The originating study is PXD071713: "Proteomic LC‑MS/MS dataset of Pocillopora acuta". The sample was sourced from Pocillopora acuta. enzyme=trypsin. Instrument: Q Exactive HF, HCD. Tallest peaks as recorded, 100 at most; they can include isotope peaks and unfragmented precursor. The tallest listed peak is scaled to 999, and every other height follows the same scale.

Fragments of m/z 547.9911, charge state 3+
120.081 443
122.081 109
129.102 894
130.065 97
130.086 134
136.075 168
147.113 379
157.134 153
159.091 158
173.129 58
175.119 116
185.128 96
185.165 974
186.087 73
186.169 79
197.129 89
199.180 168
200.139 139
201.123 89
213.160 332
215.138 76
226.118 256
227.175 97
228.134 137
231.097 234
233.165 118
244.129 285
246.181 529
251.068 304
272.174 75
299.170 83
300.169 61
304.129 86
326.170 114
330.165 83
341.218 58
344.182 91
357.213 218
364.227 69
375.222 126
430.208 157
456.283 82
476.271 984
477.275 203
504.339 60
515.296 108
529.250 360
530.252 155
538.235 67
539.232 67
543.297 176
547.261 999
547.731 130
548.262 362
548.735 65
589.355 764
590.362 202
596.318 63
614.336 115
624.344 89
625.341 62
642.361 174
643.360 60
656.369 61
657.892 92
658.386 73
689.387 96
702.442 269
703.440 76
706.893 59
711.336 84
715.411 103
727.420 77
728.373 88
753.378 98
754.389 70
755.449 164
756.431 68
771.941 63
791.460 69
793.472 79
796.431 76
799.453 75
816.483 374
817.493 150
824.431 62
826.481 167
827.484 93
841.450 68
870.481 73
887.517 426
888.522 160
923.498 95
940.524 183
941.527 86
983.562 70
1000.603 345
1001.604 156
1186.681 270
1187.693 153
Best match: VLDKWLANLITEVK
Confidence: 65%
Lower-ranked matches: VIDKWLANLITEVK (30%)
Observed mass: 1640.951 Da
Assignments under the best match: [(129.10, "y(1)-H2O"), (130.09, "y(1)-NH3"), (147.11, "y(1)"), (157.13, "int. LA-CO"), (159.09, "immonium W"), (185.13, "int. LA"), (185.17, "a(2)"), (186.09, "int. AN"), (186.17, "a(2) M+1"), (197.13, "int. IT-H2O"), (199.18, "int. LI-CO"), (200.14, "int. NL-CO"), (213.16, "b(2)"), (215.14, "int. IT"), (227.18, "int. LI"), (228.13, "int. NL"), (231.10, "int. TE"), (244.13, "int. DK"), (246.18, "y(2)"), (272.17, "int. WL-CO"), (299.17, "int. LAN"), (300.17, "int. WL"), (326.17, "int. ITE-H2O"), (330.17, "int. TEV"), (341.22, "int. NLI"), (344.18, "int. ITE"), (357.21, "y(3)-H2O"), (375.22, "y(3)"), (430.21, "int. DKW"), (456.28, "b(4)"), (476.27, "y(4)"), (477.28, "y(12) 3+"), (589.36, "y(5)"), (590.36, "y(5) M+1"), (624.34, "b(5)-H2O"), (642.36, "b(5)"), (643.36, "b(5) M+1"), (657.89, "y(11) 2+"), (702.44, "y(6)"), (703.44, "y(6) M+1"), (706.89, "y(12)-NH3 2+"), (715.41, "y(12) 2+"), (755.45, "b(6)"), (771.94, "y(13) 2+"), (799.45, "y(7)-NH3"), (816.48, "y(7)"), (817.49, "y(7) M+1"), (826.48, "b(7)"), (827.48, "b(7) M+1"), (887.52, "y(8)"), (888.52, "y(8) M+1"), (923.50, "b(8)-NH3"), (940.52, "b(8)"), (941.53, "b(8) M+1"), (1000.60, "y(9)"), (1001.60, "y(9) M+1"), (1186.68, "y(10)"), (1187.69, "y(10) M+1")]